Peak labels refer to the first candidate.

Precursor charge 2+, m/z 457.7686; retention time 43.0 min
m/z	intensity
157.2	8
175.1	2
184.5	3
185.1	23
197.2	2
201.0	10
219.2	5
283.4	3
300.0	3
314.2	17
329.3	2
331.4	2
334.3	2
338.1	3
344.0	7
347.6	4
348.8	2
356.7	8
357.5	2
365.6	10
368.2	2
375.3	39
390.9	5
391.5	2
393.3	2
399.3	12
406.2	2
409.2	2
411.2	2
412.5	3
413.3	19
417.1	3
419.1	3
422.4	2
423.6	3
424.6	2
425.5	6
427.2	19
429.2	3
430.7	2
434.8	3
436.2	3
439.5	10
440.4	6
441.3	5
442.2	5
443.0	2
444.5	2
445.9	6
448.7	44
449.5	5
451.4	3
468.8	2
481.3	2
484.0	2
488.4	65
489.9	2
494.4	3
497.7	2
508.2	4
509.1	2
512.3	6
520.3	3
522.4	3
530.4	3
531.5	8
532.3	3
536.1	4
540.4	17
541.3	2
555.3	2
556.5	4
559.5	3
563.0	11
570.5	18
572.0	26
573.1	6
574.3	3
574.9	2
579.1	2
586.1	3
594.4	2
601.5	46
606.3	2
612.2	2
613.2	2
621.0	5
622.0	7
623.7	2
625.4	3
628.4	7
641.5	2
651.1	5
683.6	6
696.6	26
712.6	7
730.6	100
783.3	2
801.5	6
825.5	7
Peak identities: 157.2 a2 | 185.1 b2 | 201.0 y2-18 | 219.2 y2 | 314.2 b3 | 356.7 y6-18^2 | 365.6 y6^2 | 375.3 y3 | 399.3 a4 | 413.3 b7^2 | 427.2 b4 | 448.7 p-18^2 | 488.4 y4 | 522.4 b5-18 | 540.4 b5 | 541.3 b5 isotope | 601.5 y5 | 696.6 b6 | 730.6 y6 | 801.5 y7 | 825.5 b7
Call: LAEILREA
Match probability: 0.99
Modifications: none
Formula: C40H71N11O13
Calculated monoisotopic mass: 913.5233 Da
Mass error: -0.7 ppm
Intensity explained: 61%

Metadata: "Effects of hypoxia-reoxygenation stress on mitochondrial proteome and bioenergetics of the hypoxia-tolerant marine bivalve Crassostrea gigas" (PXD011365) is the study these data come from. The sample material stems from Magallana gigas. Conditions of this sample: material: gill mitochondria. Digestion enzyme: trypsin. The data were collected using CID fragmentation. Fragment m/z values are accurate only to about 0.5.